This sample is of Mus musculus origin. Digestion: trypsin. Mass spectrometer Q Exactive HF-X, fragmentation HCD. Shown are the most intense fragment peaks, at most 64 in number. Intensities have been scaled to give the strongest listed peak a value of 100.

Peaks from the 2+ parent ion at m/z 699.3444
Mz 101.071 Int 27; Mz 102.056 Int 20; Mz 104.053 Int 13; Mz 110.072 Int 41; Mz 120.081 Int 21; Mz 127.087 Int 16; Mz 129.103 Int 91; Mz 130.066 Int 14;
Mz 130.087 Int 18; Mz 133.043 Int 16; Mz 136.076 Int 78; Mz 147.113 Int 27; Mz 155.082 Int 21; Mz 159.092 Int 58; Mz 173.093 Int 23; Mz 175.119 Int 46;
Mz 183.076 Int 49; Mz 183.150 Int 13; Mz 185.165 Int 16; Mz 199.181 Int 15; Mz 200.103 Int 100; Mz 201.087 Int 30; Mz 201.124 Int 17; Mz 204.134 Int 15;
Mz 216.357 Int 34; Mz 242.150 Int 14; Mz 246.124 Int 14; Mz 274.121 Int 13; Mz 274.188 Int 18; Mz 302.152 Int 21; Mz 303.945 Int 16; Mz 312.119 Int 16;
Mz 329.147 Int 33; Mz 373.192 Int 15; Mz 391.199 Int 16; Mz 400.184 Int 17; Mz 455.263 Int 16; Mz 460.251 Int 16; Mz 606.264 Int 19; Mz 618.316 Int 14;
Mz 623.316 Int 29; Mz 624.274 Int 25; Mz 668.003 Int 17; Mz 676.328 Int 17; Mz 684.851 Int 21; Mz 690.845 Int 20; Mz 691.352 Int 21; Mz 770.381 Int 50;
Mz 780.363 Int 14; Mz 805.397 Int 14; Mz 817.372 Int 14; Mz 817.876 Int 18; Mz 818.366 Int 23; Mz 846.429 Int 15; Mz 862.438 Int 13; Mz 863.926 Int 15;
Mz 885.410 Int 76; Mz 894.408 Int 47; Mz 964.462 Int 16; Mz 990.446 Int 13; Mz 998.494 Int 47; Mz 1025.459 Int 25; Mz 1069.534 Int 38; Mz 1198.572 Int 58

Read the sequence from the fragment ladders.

Precursor m/z 699.3444, charge 2+, neutral mass 1396.674 Da.

The y ladder begins at 19.018 (water plus a proton) and is read from the C-terminus:
y1 175.119: +156.101 = R
y2 274.188: +99.069 = V
y(n) 460.251: +186.063 = perhaps W, or A + D, or E + G (order unknown)
y(n) 623.316: +163.065 = Y
y(n) 770.381: +147.065 = F
y(n) 885.410: +115.029 = D
y(n) 998.494: +113.084 = L/I
y(n) 1069.534: +71.040 = A
y(n) 1198.572: +129.038 = E
Whole peptide (MH+) minus the last y ion: 199.11 = perhaps A + Q (order unknown)

b series, read from the N-terminus, beginning at a proton (1.007):
b2 200.103: +199.096 = perhaps A + Q (order unknown)
b3 329.147: +129.044 = E
b4 400.184: +71.037 = A

These steps get as far as [199.096]EALDFY[186.063]VR, leaving the gaps open. Read L as L or I.

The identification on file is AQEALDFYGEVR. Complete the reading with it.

AQ weighs 199.096, for the gap of 199.096.
GE weighs 186.064, for the gap of 186.063.
Its calculated mass is 1396.662 Da, and the precursor gives 1396.674.

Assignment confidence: 90%
Fragment matches:
200.103	b2
136.076	Y immonium
885.410	y7
1198.572	y10
770.381	y6
183.076	b2-17
998.494	y8
175.119	y1
1069.534	y9
329.147	b3
201.087	EA internal
623.316	y5
101.071	Q immonium
173.093	EA-28 internal
120.081	F immonium
102.056	E immonium
274.188	y2
400.184	b4
460.251	y4
312.119	b3-17